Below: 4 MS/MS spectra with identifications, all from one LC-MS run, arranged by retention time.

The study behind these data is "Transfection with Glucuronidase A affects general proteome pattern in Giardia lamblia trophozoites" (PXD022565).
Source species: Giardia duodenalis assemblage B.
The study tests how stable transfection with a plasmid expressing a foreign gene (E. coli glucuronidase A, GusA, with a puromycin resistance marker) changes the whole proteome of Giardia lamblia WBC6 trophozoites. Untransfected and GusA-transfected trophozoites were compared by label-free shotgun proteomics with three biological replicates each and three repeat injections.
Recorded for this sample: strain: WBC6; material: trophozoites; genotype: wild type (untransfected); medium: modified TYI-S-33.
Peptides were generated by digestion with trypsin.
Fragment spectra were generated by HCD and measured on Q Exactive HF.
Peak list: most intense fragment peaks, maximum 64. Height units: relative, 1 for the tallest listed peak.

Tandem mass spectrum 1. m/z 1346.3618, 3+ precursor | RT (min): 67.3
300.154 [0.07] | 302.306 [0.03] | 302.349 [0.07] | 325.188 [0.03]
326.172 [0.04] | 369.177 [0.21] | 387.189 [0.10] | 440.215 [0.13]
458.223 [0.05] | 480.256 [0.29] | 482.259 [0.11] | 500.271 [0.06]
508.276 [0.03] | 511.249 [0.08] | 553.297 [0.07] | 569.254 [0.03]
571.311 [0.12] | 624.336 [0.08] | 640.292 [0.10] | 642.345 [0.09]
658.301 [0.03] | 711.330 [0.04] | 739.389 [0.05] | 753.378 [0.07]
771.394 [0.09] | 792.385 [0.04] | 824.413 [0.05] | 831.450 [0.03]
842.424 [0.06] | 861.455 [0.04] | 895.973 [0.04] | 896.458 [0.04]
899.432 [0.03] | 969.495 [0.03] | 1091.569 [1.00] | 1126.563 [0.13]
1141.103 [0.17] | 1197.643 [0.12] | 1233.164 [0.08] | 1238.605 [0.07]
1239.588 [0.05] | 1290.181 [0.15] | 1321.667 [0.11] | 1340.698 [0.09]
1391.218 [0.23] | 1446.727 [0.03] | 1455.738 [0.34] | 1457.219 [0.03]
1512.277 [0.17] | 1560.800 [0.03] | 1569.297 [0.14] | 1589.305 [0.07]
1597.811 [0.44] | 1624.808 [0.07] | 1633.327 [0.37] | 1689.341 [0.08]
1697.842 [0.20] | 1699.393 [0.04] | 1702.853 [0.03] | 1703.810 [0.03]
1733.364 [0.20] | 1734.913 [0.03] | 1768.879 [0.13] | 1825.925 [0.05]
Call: DALSLAAEAGNLETTNALVPFFELARPSTGLSALDYAAR selected as M+1
Estimated probability: 0.99
Competing matches: none
Chemical formula: C179H283N47O59; Measured neutral mass: 4036.064 Da (M+1 peak)
Annotated peaks:
300.154 [0.07] (b3) | 302.306 [0.03] (unassigned) | 302.349 [0.07] (unassigned) | 325.188 [0.03] (unassigned)
326.172 [0.04] (unassigned) | 369.177 [0.21] (b4-H2O) | 387.189 [0.10] (b4) | 440.215 [0.13] (unassigned)
458.223 [0.05] (int(NLET)) | 480.256 [0.29] (y4) | 482.259 [0.11] (b5-H2O) | 500.271 [0.06] (b5)
508.276 [0.03] (unassigned) | 511.249 [0.08] (unassigned) | 553.297 [0.07] (b6-H2O) | 569.254 [0.03] (unassigned)
571.311 [0.12] (b6) | 624.336 [0.08] (b7-H2O) | 640.292 [0.10] (unassigned) | 642.345 [0.09] (b7)
658.301 [0.03] (unassigned) | 711.330 [0.04] (unassigned) | 739.389 [0.05] (y14²⁺) | 753.378 [0.07] (b8-H2O)
771.394 [0.09] (b8) | 792.385 [0.04] (unassigned) | 824.413 [0.05] (b9-H2O) | 831.450 [0.03] (y16²⁺)
842.424 [0.06] (b9) | 861.455 [0.04] (unassigned) | 895.973 [0.04] (y17²⁺) | 896.458 [0.04] (unassigned)
899.432 [0.03] (b10) | 969.495 [0.03] (y18²⁺) | 1091.569 [1.00] (y20²⁺) | 1126.563 [0.13] (b12)
1141.103 [0.17] (y21²⁺) | 1197.643 [0.12] (y22²⁺) | 1233.164 [0.08] (y23²⁺) | 1238.605 [0.07] (b13-NH3)
1239.588 [0.05] (unassigned) | 1290.181 [0.15] (y24²⁺) | 1321.667 [0.11] (y13) | 1340.698 [0.09] (y25²⁺)
1391.218 [0.23] (y26²⁺) | 1446.727 [0.03] (y27-H2O²⁺) | 1455.738 [0.34] (y27²⁺) | 1457.219 [0.03] (unassigned)
1512.277 [0.17] (y28²⁺) | 1560.800 [0.03] (y29-NH3²⁺) | 1569.297 [0.14] (y29²⁺) | 1589.305 [0.07] (y30-NH3²⁺)
1597.811 [0.44] (y30²⁺) | 1624.808 [0.07] (b17-H2O) | 1633.327 [0.37] (y31²⁺) | 1689.341 [0.08] (y32-NH3²⁺)
1697.842 [0.20] (y32²⁺) | 1699.393 [0.04] (unassigned) | 1702.853 [0.03] (unassigned) | 1703.810 [0.03] (unassigned)
1733.364 [0.20] (y33²⁺) | 1734.913 [0.03] (unassigned) | 1768.879 [0.13] (y34²⁺) | 1825.925 [0.05] (unassigned)

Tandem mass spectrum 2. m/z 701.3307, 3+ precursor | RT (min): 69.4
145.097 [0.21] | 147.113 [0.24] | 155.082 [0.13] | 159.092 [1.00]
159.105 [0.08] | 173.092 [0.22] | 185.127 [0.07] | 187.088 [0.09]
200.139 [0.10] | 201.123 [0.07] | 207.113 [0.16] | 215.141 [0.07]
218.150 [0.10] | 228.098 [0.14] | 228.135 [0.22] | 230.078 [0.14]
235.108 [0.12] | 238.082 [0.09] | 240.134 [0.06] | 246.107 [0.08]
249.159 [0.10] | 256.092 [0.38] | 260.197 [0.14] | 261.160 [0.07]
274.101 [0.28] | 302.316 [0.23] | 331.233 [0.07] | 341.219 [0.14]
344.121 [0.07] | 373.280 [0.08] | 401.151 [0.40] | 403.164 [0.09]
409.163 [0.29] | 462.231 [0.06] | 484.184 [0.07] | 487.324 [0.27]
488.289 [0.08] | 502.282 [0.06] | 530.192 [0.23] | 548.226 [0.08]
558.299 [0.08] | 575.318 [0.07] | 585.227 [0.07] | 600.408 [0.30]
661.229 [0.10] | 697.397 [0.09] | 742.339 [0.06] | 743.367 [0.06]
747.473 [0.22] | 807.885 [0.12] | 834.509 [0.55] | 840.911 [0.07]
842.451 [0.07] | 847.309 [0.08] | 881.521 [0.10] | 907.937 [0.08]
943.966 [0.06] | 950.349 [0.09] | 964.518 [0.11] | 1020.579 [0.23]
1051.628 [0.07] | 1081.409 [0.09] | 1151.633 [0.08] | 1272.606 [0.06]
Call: DGTFPGMDEMWSFINLIK selected as M+1
Estimated probability: 0.98
Competing matches: none
Chemical formula: C96H141N21O28S2; Measured neutral mass: 2100.970 Da (M+1 peak)
Annotated peaks:
145.097 [0.21] (unassigned) | 147.113 [0.24] (y1) | 155.082 [0.13] (int(PG)) | 159.092 [1.00] (imm W)
159.105 [0.08] (unassigned) | 173.092 [0.22] (unassigned) | 185.127 [0.07] (unassigned) | 187.088 [0.09] (unassigned)
200.139 [0.10] (int(IN-CO)) | 201.123 [0.07] (unassigned) | 207.113 [0.16] (int(SF-CO)) | 215.141 [0.07] (unassigned)
218.150 [0.10] (unassigned) | 228.098 [0.14] (unassigned) | 228.135 [0.22] (int(IN)) | 230.078 [0.14] (unassigned)
235.108 [0.12] (int(SF)) | 238.082 [0.09] (unassigned) | 240.134 [0.06] (unassigned) | 246.107 [0.08] (a3)
249.159 [0.10] (unassigned) | 256.092 [0.38] (b3-H2O) | 260.197 [0.14] (y2) | 261.160 [0.07] (int(FI))
274.101 [0.28] (b3) | 302.316 [0.23] (unassigned) | 331.233 [0.07] (unassigned) | 341.219 [0.14] (int(INL))
344.121 [0.07] (unassigned) | 373.280 [0.08] (y3) | 401.151 [0.40] (int(PGMD)) | 403.164 [0.09] (b4-H2O)
409.163 [0.29] (unassigned) | 462.231 [0.06] (unassigned) | 484.184 [0.07] (unassigned) | 487.324 [0.27] (y4)
488.289 [0.08] (int(FINL)) | 502.282 [0.06] (y8-NH3²⁺) | 530.192 [0.23] (int(PGMDE)) | 548.226 [0.08] (unassigned)
558.299 [0.08] (unassigned) | 575.318 [0.07] (unassigned) | 585.227 [0.07] (unassigned) | 600.408 [0.30] (y5)
661.229 [0.10] (int(PGMDEM)) | 697.397 [0.09] (unassigned) | 742.339 [0.06] (unassigned) | 743.367 [0.06] (unassigned)
747.473 [0.22] (y6) | 807.885 [0.12] (unassigned) | 834.509 [0.55] (y7) | 840.911 [0.07] (y14²⁺)
842.451 [0.07] (unassigned) | 847.309 [0.08] (unassigned) | 881.521 [0.10] (unassigned) | 907.937 [0.08] (unassigned)
943.966 [0.06] (unassigned) | 950.349 [0.09] (b9) | 964.518 [0.11] (unassigned) | 1020.579 [0.23] (y8)
1051.628 [0.07] (unassigned) | 1081.409 [0.09] (b10) | 1151.633 [0.08] (y9) | 1272.606 [0.06] (unassigned)

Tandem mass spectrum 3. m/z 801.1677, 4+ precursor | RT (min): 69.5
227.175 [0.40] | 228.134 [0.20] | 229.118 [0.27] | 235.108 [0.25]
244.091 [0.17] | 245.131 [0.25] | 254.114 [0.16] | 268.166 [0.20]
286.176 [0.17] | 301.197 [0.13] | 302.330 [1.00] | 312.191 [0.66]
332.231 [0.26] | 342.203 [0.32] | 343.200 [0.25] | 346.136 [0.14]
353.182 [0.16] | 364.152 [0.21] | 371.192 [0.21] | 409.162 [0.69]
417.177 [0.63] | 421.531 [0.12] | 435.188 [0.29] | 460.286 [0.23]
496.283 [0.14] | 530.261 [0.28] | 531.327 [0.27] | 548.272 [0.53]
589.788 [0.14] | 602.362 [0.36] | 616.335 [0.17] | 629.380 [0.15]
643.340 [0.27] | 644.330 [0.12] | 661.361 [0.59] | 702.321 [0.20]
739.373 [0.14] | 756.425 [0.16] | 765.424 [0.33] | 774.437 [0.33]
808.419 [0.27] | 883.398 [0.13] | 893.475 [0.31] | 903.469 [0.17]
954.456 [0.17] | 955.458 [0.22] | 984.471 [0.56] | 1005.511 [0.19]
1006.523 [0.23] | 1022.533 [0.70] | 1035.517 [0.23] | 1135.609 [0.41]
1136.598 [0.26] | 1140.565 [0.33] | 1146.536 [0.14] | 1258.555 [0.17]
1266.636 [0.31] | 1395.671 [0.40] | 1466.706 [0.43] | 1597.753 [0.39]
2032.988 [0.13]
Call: LIDFTAIFPITPSSVMAEMIEQYAAQGKK selected as M+2
Estimated probability: 0.99
Competing matches: none
Chemical formula: C146H231N33O43S2; Measured neutral mass: 3200.642 Da (M+2 peak)
Annotated peaks:
227.175 [0.40] (b2) | 228.134 [0.20] (unassigned) | 229.118 [0.27] (int(ID)) | 235.108 [0.25] (int(YA))
244.091 [0.17] (unassigned) | 245.131 [0.25] (int(MI)) | 254.114 [0.16] (unassigned) | 268.166 [0.20] (int(TAI-H2O))
286.176 [0.17] (int(TAI)) | 301.197 [0.13] (unassigned) | 302.330 [1.00] (unassigned) | 312.191 [0.66] (int(PIT))
332.231 [0.26] (y3) | 342.203 [0.32] (b3) | 343.200 [0.25] (unassigned) | 346.136 [0.14] (unassigned)
353.182 [0.16] (int(IEQ-H2O)) | 364.152 [0.21] (int(DFT)) | 371.192 [0.21] (int(IEQ)) | 409.162 [0.69] (unassigned)
417.177 [0.63] (unassigned) | 421.531 [0.12] (unassigned) | 435.188 [0.29] (int(DFTA)) | 460.286 [0.23] (y4)
496.283 [0.14] (unassigned) | 530.261 [0.28] (unassigned) | 531.327 [0.27] (y5) | 548.272 [0.53] (unassigned)
589.788 [0.14] (unassigned) | 602.362 [0.36] (y6) | 616.335 [0.17] (unassigned) | 629.380 [0.15] (unassigned)
643.340 [0.27] (b6-H2O) | 644.330 [0.12] (unassigned) | 661.361 [0.59] (b6) | 702.321 [0.20] (unassigned)
739.373 [0.14] (unassigned) | 756.425 [0.16] (b7-H2O) | 765.424 [0.33] (y7) | 774.437 [0.33] (b7)
808.419 [0.27] (unassigned) | 883.398 [0.13] (unassigned) | 893.475 [0.31] (y8) | 903.469 [0.17] (unassigned)
954.456 [0.17] (unassigned) | 955.458 [0.22] (unassigned) | 984.471 [0.56] (y18²⁺) | 1005.511 [0.19] (y9-NH3)
1006.523 [0.23] (y9-NH3 13C) | 1022.533 [0.70] (y9) | 1035.517 [0.23] (unassigned) | 1135.609 [0.41] (y10)
1136.598 [0.26] (unassigned) | 1140.565 [0.33] (unassigned) | 1146.536 [0.14] (unassigned) | 1258.555 [0.17] (unassigned)
1266.636 [0.31] (y11) | 1395.671 [0.40] (y12) | 1466.706 [0.43] (y13) | 1597.753 [0.39] (y14)
2032.988 [0.13] (unassigned)

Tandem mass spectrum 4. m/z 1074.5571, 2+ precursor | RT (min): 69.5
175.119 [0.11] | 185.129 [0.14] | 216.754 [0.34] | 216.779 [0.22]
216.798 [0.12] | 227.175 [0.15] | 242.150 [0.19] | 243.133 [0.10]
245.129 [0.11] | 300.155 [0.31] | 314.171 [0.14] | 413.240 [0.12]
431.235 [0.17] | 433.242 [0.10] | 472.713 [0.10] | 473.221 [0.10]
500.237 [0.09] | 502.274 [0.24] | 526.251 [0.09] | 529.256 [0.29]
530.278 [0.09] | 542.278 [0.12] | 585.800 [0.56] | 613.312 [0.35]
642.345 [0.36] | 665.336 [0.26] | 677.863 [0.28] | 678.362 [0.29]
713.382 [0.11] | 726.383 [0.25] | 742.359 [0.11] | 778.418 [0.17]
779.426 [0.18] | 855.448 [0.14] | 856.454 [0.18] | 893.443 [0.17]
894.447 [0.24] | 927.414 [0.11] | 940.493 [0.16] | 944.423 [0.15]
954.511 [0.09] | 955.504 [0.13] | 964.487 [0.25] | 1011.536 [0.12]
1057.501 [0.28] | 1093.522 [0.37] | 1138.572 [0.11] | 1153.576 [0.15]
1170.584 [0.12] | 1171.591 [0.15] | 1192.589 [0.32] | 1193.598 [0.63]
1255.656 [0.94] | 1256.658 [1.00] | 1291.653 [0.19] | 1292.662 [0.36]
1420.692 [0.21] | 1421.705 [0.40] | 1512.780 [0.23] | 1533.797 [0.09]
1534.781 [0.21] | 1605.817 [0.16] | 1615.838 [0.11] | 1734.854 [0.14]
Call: DALLEALEVVEADIYAQQR selected as M+2
Estimated probability: 0.99
Competing matches: none
Chemical formula: C94H152N24O33; Measured neutral mass: 2147.100 Da (M+2 peak)
Annotated peaks:
175.119 [0.11] (y1) | 185.129 [0.14] (unassigned) | 216.754 [0.34] (unassigned) | 216.779 [0.22] (unassigned)
216.798 [0.12] (unassigned) | 227.175 [0.15] (unassigned) | 242.150 [0.19] (unassigned) | 243.133 [0.10] (unassigned)
245.129 [0.11] (unassigned) | 300.155 [0.31] (b3) | 314.171 [0.14] (int(LEA)) | 413.240 [0.12] (b4)
431.235 [0.17] (y3) | 433.242 [0.10] (unassigned) | 472.713 [0.10] (unassigned) | 473.221 [0.10] (unassigned)
500.237 [0.09] (unassigned) | 502.274 [0.24] (y4) | 526.251 [0.09] (unassigned) | 529.256 [0.29] (unassigned)
530.278 [0.09] (unassigned) | 542.278 [0.12] (b5) | 585.800 [0.56] (unassigned) | 613.312 [0.35] (b6)
642.345 [0.36] (unassigned) | 665.336 [0.26] (y5) | 677.863 [0.28] (unassigned) | 678.362 [0.29] (unassigned)
713.382 [0.11] (unassigned) | 726.383 [0.25] (unassigned) | 742.359 [0.11] (unassigned) | 778.418 [0.17] (y6)
779.426 [0.18] (y6 13C) | 855.448 [0.14] (b8) | 856.454 [0.18] (b8 13C) | 893.443 [0.17] (y7)
894.447 [0.24] (y7 13C) | 927.414 [0.11] (unassigned) | 940.493 [0.16] (unassigned) | 944.423 [0.15] (unassigned)
954.511 [0.09] (b9) | 955.504 [0.13] (unassigned) | 964.487 [0.25] (y8) | 1011.536 [0.12] (unassigned)
1057.501 [0.28] (unassigned) | 1093.522 [0.37] (y9) | 1138.572 [0.11] (unassigned) | 1153.576 [0.15] (unassigned)
1170.584 [0.12] (unassigned) | 1171.591 [0.15] (unassigned) | 1192.589 [0.32] (y10) | 1193.598 [0.63] (y10 13C)
1255.656 [0.94] (unassigned) | 1256.658 [1.00] (unassigned) | 1291.653 [0.19] (y11) | 1292.662 [0.36] (y11 13C)
1420.692 [0.21] (y12) | 1421.705 [0.40] (y12 13C) | 1512.780 [0.23] (unassigned) | 1533.797 [0.09] (y13)
1534.781 [0.21] (unassigned) | 1605.817 [0.16] (unassigned) | 1615.838 [0.11] (unassigned) | 1734.854 [0.14] (unassigned)